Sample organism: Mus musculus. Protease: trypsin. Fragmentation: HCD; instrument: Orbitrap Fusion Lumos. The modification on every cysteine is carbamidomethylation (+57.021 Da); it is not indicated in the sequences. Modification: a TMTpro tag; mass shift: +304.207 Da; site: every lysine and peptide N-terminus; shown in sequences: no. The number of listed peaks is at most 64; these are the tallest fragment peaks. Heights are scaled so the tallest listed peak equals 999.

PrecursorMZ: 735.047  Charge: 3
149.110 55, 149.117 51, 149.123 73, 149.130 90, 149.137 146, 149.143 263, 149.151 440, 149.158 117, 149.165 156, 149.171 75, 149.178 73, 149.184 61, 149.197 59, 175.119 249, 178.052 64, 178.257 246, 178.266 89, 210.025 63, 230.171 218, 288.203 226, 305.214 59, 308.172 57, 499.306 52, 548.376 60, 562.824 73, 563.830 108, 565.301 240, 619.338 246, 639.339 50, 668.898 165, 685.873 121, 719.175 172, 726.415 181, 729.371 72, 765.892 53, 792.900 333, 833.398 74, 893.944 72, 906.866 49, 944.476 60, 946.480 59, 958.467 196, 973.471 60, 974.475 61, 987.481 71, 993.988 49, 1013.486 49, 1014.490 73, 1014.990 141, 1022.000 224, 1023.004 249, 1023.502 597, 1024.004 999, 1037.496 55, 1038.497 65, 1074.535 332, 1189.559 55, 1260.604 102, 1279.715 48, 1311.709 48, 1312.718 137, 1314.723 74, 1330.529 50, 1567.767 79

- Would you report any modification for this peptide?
  No reportable modification.

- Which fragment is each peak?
  175.12 y1; 288.20 y2; 305.21 cleaved tag; 565.30 b8++; 619.34 b3; 685.87 b10++; 729.37 prec-NH3+++; 765.89 b11++; 792.90 y13++; 833.40 y6; 893.94 b13++; 946.48 y7; 958.47 b14++; 1074.54 y8; 1189.56 y9; 1260.60 y10; 1567.77 y13-NH3

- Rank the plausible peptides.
  GQEPARADQLCQQELR, probability 99%

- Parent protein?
  Peripherin (Prph, P15331), residues 138 to 153.

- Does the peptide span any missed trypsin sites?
  Missed sites: 1, after R6.

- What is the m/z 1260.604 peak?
  The ion at m/z 1260.604 is y10, corresponding to the last 10 residues (ADQLCQQELR), charge 1+.

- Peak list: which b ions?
  b3, b8, b10, b11, b13 and b14.